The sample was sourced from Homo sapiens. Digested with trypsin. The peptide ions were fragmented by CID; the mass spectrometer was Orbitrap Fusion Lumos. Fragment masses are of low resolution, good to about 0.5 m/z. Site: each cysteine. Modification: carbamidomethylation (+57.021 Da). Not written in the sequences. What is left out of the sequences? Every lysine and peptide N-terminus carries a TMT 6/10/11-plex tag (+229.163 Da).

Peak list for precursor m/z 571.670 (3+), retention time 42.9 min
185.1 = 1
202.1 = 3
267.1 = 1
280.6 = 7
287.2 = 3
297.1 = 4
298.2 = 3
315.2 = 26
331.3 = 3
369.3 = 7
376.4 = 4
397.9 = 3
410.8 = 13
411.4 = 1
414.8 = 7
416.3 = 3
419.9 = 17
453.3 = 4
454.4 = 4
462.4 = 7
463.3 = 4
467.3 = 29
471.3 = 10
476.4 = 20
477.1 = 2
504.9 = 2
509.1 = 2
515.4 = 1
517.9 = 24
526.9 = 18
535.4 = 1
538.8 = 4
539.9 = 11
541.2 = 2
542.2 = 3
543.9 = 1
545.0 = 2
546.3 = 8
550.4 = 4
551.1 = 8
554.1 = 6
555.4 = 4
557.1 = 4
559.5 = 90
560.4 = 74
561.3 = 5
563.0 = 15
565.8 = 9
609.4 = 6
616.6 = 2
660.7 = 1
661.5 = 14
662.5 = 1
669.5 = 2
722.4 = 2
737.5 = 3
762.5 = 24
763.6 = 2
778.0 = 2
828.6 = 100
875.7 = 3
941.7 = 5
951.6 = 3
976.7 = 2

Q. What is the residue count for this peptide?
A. Its length is 11 residues.

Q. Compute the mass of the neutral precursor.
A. Using (m/z − 1.00728) × 3, the mass is 1711.988 Da.

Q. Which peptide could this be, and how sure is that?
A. IEHQTITTPSK
Match confidence: secure

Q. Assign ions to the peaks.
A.
a1: 315.2
y4²⁺: 331.3
b4²⁺: 369.3
y1: 376.4
b5-H2O²⁺: 410.8
b5²⁺: 419.9
b2-H2O: 454.4
b6-H2O²⁺: 467.3
b6²⁺: 476.4
b7-H2O²⁺: 517.9
b7²⁺: 526.9
p-H2O³⁺: 565.8
b3: 609.4
y4: 661.5
y4+i: 662.5
b10²⁺: 669.5
b4: 737.5
y5: 762.5
y5+i: 763.6
y6: 875.7
b6: 951.6
y7: 976.7

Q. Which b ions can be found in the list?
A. b3, b4, b5, b6, b7 and b10.